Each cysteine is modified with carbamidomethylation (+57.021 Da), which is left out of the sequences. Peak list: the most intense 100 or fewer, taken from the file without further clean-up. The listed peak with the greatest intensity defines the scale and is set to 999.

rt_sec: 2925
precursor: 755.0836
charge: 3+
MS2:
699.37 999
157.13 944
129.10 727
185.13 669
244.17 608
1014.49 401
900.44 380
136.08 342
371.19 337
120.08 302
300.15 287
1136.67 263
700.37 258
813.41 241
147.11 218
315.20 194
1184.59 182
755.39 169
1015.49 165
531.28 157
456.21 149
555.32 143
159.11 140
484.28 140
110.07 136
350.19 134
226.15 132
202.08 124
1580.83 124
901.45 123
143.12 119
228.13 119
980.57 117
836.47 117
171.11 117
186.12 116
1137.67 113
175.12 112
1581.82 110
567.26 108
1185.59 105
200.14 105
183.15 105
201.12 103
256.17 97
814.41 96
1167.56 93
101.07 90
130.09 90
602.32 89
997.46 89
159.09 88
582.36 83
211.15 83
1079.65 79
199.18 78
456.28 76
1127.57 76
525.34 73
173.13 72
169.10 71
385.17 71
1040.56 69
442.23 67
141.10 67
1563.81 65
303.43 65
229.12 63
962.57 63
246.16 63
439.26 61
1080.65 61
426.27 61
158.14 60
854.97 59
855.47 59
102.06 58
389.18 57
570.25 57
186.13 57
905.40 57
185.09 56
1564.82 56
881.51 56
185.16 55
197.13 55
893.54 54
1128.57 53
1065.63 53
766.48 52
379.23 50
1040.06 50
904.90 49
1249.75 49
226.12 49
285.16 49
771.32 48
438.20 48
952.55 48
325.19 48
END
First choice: ALADLAKPLSVGLNSNPASEAPK [almost certain]
Precursor error: +3.1 ppm | Backbone bonds with an ion: 19 of 22 | Order taken from the database: A1-L2, P8-L9, S19-E20
Interpreted peaks: 102.06 = imm. E; 129.10 = y1-H2O; 130.09 = y1-NH3; 141.10 = PA-CO internal; 143.12 = GL-CO internal; 147.11 = y1; 157.13 = a2; 158.14 = a2 iso1; 169.10 = PA internal; 171.11 = GL internal; 173.13 = LS-CO internal; 183.15 = PL-CO internal; 185.13 = b2; 186.13 = b2 iso1; 200.14 = AK internal; 201.12 = LS internal; 202.08 = NS internal; 211.15 = PL internal; 226.15 = y2-H2O; 228.13 = LN internal; 229.12 = DL internal; 244.17 = y2; 256.17 = b3; 285.16 = GLN internal; 300.15 = LAD internal; 315.20 = y3; 350.19 = y7++; 371.19 = b4; 385.17 = PASE internal; 426.27 = KPLS internal; 456.21 = PASEA internal; 456.28 = a5; 484.28 = b5; 531.28 = y5; 555.32 = b6; 602.32 = y6; 699.37 = y7; 700.37 = y7 iso1; 813.41 = y8; 814.41 = y8 iso1; 854.97 = y17++; 855.47 = y17++ iso1; 893.54 = b9; 900.44 = y9; 901.45 = y9 iso1; 962.57 = b10-H2O; 980.57 = b10; 997.46 = y10-NH3; 1014.49 = y10; 1015.49 = y10 iso1; 1040.06 = y21++; 1040.56 = y21++ iso1; 1079.65 = b11; 1080.65 = b11 iso1; 1127.57 = y11; 1128.57 = y11 iso1; 1136.67 = b12; 1137.67 = b12 iso1; 1167.56 = y12-NH3; 1184.59 = y12; 1185.59 = y12 iso1; 1249.75 = b13; 1563.81 = y16-NH3; 1580.83 = y16

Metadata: Digestion protease: trypsin. The measurements were made on Q Exactive HF-X.